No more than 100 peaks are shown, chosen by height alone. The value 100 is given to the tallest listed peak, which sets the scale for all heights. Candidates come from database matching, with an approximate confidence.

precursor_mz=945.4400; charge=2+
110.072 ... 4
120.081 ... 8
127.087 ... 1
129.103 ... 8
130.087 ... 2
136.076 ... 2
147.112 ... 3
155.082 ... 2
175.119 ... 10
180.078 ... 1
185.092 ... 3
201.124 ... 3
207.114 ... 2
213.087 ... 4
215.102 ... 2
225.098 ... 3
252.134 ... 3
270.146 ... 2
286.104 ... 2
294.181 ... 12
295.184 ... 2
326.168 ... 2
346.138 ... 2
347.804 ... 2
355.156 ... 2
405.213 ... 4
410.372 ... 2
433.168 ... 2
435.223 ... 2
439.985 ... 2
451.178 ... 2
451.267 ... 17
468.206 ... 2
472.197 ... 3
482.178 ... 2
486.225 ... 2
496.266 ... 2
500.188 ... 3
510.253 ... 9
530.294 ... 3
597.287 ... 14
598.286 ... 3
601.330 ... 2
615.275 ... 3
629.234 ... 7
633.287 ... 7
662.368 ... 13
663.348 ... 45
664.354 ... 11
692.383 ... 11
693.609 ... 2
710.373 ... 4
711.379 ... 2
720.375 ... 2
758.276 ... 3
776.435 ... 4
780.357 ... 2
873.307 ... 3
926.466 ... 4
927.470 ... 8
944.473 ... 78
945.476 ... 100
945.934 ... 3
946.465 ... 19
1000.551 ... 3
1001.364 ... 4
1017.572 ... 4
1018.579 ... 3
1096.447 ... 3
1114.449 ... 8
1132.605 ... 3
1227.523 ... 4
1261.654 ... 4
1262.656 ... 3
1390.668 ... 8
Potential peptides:
1. SGMSHEEDQLIPN[Deamidated]LYR - 99%
Calculated mass: 1888.8625 Da; Mass error: +1.5 ppm; Bonds covered: 9 of 15; Protein match: Pre-mRNA-processing-splicing factor 8 (PRPF8, Q6P2Q9); Location: 1355-1370; Observed mass: 1888.865 Da
Marked peaks:
110.072: Imm-H
136.076: Imm-Y
175.119: y1
185.092: int. PN[Deamidated]-CO
213.087: int. PN[Deamidated]
225.098: int. SH
451.267: y3
472.197: a5
482.178: b5-H2O
500.188: b5
629.234: b6
663.348: y5
664.354: y5 13C
758.276: b7
776.435: y6
873.307: b8
1000.551: y8-NH3
1001.364: b9
1017.572: y8
1018.579: y8 13C
1096.447: b10-H2O
1114.449: b10
1132.605: y9
1227.523: b11
1261.654: y10
1262.656: y10 13C
1390.668: y11

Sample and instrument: The origin of the sample is Homo sapiens. Digest: trypsin. Fragmentation type: HCD.